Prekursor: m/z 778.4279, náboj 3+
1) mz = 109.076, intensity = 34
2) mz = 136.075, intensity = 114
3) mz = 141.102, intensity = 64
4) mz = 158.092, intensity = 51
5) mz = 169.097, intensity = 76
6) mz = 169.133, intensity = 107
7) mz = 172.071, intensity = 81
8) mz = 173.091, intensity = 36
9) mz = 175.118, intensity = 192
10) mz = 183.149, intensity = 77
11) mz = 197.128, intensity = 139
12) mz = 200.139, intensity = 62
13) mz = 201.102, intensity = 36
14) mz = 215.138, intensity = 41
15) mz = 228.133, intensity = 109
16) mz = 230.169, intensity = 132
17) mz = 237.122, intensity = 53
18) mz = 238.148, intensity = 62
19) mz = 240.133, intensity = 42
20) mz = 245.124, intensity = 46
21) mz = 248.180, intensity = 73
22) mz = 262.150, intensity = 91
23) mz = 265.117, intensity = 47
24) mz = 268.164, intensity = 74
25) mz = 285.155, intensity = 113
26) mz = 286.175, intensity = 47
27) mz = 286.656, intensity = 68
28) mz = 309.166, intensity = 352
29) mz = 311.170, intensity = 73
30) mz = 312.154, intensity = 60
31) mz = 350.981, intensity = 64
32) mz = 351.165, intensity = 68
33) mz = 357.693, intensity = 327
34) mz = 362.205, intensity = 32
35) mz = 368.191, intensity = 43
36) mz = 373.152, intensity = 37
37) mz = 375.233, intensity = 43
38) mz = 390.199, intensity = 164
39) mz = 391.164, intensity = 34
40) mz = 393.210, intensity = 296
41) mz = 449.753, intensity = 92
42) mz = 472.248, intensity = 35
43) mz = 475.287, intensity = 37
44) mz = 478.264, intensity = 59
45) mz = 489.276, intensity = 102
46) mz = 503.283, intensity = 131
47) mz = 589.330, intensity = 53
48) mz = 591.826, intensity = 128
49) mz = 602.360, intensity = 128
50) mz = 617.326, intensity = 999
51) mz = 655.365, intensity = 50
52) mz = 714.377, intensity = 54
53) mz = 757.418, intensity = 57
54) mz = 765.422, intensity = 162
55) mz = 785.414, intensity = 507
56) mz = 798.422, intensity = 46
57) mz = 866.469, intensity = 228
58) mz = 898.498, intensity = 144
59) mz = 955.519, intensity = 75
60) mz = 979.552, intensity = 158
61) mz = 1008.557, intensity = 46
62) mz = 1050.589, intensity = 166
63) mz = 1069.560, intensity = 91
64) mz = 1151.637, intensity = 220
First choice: [TMT6plex]-C[Carbamidomethyl]LNPALGNLTALTYLNLSR
Chance of being right: 99%
Modifications: a TMT 6/10/11-plex tag on the N-terminus and carbamidomethylation on C1
Calculated mass: 2332.2776 Da
Intensity explained: 69%
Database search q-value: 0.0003
Measured neutral mass: 2332.262 Da
Residues whose order the peaks leave open: none
Ion assignments:
ion	m/z
y1+	175.118
y2+	262.150
y3+	375.233
y4+	489.276
y5+	602.360
y6+	765.422
y7+	866.469
y8+	979.552
y9+	1050.589
y10+	1151.637
b1+	390.199
b2+	503.283
b3+	617.326
b4+	714.377
b5+	785.414
b6+	898.498
b7+	955.519
b8+	1069.560
y1-NH3+	158.092
y2-NH3+	245.124
y4-NH3+	472.248
a1+	362.205
a2+	475.287
a3+	589.330
a5+	757.418
int(PA-CO)	141.102
int(PA)	169.097
int(GN)	172.071
int(TA)	173.091
int(LT-H2O)	197.128
int(LN-CO)	200.139
int(LT)	215.138
int(LN)	228.133
int(TY-CO)	237.122
int(TY)	265.117
int(LTA-H2O)	268.164
int(LGN)	285.155
int(LTA)	286.175
imm. Y	136.075
intact tag	230.169

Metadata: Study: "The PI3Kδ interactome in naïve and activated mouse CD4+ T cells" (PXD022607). This one is from Mus musculus. Experimental condition: material: CD4+ T cell blasts; extract: streptavidin affinity purification; mixed: p110δ-AviTag vs control pull-down, unstimulated vs TCR-stimulated. The enzyme used for digestion was trypsin. MS instrument: Q Exactive Plus | fragmentation: HCD.